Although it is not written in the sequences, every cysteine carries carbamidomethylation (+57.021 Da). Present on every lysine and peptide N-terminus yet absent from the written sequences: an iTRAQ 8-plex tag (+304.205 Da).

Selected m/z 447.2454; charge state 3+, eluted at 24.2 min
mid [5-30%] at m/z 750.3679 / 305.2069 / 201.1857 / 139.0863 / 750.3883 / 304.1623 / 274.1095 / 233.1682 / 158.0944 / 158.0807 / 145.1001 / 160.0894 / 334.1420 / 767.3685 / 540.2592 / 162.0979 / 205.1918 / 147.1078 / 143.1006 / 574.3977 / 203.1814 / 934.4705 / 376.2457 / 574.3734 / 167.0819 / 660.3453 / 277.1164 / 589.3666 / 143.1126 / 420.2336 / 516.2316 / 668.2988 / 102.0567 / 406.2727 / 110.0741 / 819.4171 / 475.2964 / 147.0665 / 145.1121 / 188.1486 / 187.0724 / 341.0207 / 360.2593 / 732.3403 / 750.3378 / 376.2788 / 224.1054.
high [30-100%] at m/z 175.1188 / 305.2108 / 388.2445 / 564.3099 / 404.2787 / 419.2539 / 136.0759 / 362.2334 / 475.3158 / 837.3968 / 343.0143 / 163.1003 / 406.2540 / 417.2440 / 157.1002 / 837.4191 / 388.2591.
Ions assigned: 158.0944 [y1-NH3]; 175.1188 [y1]; 304.1623 [y2]; 305.2108 [cleaved tag]; 406.2540 [b1]; 417.2440 [y3]; 475.3158 [a2]; 564.3099 [y4]; 750.3679 [y6]; 837.4191 [y7]; 934.4705 [y8]
Leading candidate: TPSGEFLER [good]
Mods: only the fixed ones
Calculated mass: 1338.7086 Da
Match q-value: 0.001
Protein: UBX domain-containing protein (FAF1, A0ABI7YLA8)
Protein's organism: Felis catus

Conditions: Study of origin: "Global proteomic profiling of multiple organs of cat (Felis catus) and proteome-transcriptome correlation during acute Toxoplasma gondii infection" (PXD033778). Sampled organism(s): Felis catus. Recorded for this sample: time: 7 days post-infection. Digest: trypsin. Note that the instrument was TripleTOF 5600.